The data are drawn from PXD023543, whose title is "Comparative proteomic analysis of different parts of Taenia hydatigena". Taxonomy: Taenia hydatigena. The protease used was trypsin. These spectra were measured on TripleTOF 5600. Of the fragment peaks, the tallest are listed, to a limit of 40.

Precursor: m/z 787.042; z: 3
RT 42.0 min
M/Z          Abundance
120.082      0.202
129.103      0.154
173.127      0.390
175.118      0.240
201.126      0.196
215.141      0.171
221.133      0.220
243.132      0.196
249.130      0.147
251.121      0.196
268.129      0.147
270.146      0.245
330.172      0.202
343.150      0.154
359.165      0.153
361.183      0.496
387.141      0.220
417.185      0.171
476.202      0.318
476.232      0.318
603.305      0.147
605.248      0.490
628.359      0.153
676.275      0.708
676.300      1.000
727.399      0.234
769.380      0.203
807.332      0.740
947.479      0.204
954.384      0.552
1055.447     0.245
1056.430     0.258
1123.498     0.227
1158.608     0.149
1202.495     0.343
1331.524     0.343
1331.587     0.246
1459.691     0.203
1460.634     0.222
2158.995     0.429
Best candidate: ISSLEEQLKEFTFMAEDADR (99%)
Monoisotopic mass: 2358.1049 Da
Share of listed intensity explained: 56%
Cleavages seen: 11 of 19
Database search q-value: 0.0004
Marked peaks: 175.12 y1 | 361.18 y3 | 476.20 y4 | 605.25 y5 | 676.30 y6 | 807.33 y7 | 954.38 y8 | 1055.45 y9 | 1202.50 y10 | 2159.00 y18 | 1123.50 y19²⁺ | 201.13 b2 | 270.15 b3-H2O | 769.38 b7-H2O | 173.13 a2 | 243.13 internal-LE | 120.08 imm. F